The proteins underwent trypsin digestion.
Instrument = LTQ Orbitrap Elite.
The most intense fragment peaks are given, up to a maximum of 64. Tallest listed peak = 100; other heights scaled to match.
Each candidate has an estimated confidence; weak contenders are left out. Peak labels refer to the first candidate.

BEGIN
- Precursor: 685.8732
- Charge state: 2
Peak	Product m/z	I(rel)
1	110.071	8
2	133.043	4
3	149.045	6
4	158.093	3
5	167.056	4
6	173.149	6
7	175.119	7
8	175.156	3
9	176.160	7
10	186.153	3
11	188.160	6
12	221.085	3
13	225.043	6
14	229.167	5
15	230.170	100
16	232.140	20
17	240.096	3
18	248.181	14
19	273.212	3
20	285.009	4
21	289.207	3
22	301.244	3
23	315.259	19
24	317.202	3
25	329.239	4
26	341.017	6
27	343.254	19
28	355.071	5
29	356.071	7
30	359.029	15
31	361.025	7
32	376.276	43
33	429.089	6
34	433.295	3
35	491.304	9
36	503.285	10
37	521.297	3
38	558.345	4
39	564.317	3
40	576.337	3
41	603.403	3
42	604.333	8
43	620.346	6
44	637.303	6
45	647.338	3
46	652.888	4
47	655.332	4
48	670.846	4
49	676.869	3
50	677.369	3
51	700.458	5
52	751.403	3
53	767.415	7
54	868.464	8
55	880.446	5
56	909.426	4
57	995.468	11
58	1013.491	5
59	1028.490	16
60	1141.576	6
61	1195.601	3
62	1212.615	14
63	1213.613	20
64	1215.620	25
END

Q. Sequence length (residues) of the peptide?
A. It contains 7 residues.

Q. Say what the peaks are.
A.
* 376.28 = y1
* 491.30 = y2
* 620.35 = y3
* 767.42 = y4
* 868.46 = y5
* 1028.49 = y6
* 343.25 = b1
* 503.29 = b2
* 604.33 = b3
* 751.40 = b4
* 880.45 = b5
* 995.47 = b6
* 315.26 = a1
* 576.34 = a3
* 676.87 = p-H2O^2
* 133.04 = imm C(cam)
* 230.17 = cleaved tag
* 677.37 = p-H2O^2 M+1

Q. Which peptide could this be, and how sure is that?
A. [TMT6plex]-IC[Carbamidomethyl]TFEDK[TMT6plex] - confident, 99%

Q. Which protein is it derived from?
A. RCG25289 (Epm2aip1, A6I3J2), residues 413 to 419.

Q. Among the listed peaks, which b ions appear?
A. b1, b2, b3, b4, b5 and b6.